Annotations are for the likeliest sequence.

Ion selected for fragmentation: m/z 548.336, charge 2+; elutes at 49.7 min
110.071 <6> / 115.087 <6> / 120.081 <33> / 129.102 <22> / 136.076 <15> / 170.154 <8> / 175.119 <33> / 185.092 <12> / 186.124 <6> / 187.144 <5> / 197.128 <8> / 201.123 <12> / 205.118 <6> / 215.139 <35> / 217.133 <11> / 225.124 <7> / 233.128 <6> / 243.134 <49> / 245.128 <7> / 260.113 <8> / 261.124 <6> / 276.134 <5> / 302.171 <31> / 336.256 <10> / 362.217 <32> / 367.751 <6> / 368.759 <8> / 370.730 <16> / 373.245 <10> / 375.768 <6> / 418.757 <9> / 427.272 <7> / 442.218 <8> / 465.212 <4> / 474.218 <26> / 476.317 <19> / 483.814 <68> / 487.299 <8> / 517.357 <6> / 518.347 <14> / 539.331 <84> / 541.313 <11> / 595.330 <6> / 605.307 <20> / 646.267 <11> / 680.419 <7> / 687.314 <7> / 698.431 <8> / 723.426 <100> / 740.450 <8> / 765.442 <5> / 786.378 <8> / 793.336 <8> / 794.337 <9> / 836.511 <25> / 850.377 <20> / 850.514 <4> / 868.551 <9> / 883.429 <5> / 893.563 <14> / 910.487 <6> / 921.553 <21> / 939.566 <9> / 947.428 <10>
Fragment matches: 175.119: y1; 487.299: y4; 740.450: y6; 370.730: y6^2+; 427.272: y7^2+; 483.814: y8^2+; 243.134: b2; 850.514: b7; 921.553: b8; 723.426: y6-NH3; 362.217: y6-NH3^2+; 836.511: y7-NH3; 418.757: y7-NH3^2+; 225.124: b2-H2O; 215.139: a2; 893.563: a8; 539.331: precursor-H2O^2+
Candidate peptides:
1) ELLPRLQAR [99%]
Matched intensity: 51%; Bonds covered: 6 of 8; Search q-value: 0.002; Protein match: NADPH--cytochrome P450 reductase (POR, P16435); Residues: 446-454; Measured neutral mass: 1094.657 Da; Order taken from the database: P4-R5, L6-Q7
Probable co-eluting peptide: FPYM(ox)THPSV [z=2] - 205.118: y2; 245.128: b2; 302.171: y3; 687.314: y6; 793.336: b6; 850.377: y7; 947.428: y8

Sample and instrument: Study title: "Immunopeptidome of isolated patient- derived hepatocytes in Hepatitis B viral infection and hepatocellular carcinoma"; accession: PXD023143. The sample was obtained from Homo sapiens. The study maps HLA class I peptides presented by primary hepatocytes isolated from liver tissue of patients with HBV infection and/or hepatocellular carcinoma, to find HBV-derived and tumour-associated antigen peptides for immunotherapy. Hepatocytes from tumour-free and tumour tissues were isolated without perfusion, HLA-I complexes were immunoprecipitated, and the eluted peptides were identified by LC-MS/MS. Recorded for this sample: extract: HLA-I bound peptides (immunoprecipitation). The experiment did not involve protease digestion of the sample. Mass spectrometer Orbitrap Fusion Lumos, fragmentation HCD.